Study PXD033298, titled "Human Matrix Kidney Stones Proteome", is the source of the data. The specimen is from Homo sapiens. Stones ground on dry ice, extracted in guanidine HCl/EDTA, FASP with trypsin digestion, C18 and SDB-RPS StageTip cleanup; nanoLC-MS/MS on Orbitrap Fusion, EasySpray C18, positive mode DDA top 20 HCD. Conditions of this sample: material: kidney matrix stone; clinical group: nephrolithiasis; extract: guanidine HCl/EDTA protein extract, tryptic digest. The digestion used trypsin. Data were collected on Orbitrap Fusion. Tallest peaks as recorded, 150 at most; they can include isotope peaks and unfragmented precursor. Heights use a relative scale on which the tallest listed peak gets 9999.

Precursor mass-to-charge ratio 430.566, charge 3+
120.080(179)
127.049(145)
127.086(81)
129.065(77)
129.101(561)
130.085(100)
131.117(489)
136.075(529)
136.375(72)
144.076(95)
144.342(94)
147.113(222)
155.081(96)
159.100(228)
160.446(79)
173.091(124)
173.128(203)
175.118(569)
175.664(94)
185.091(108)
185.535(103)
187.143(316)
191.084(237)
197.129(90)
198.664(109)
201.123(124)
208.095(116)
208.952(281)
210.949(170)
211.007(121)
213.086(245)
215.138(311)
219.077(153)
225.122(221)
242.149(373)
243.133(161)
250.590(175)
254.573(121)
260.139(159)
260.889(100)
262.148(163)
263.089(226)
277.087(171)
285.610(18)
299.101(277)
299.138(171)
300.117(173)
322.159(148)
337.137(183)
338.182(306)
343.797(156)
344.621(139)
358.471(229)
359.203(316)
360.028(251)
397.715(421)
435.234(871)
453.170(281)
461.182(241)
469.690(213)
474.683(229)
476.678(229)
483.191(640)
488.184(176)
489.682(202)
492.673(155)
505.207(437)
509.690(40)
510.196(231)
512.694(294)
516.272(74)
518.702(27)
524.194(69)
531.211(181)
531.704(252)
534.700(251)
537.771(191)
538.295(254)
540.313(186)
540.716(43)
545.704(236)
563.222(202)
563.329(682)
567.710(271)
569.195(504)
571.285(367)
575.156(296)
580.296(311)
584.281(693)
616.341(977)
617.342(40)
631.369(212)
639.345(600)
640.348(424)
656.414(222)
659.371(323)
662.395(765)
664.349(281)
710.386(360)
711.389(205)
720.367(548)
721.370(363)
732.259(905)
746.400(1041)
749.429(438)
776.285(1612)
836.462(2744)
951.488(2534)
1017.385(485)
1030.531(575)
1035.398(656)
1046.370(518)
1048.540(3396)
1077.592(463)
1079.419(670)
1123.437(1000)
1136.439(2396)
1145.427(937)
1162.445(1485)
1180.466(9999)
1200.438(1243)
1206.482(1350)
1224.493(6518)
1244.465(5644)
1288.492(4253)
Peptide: IQPDSSVKPYR (prob. 99%)
Chemical formula: C57H92N16O18
Share of listed intensity explained: 19%
Backbone bonds with an ion: 9 of 10
Protein match: Fibrinogen beta chain (FGB, P02675)
Position in protein: 257-267
Species: Homo sapiens
Observed mass: 1288.676 Da
Order taken from the database: I1-Q2
Peaks accounted for:
136.075 → immonium Y
175.118 → y1
225.122 → b2-NH3
242.149 → b2
338.182 → y2
435.234 → y3
563.329 → y4
580.296 → y10-NH3++
662.395 → y5
749.429 → y6
836.462 → y7
951.488 → y8
1030.531 → y9-H2O
1048.540 → y9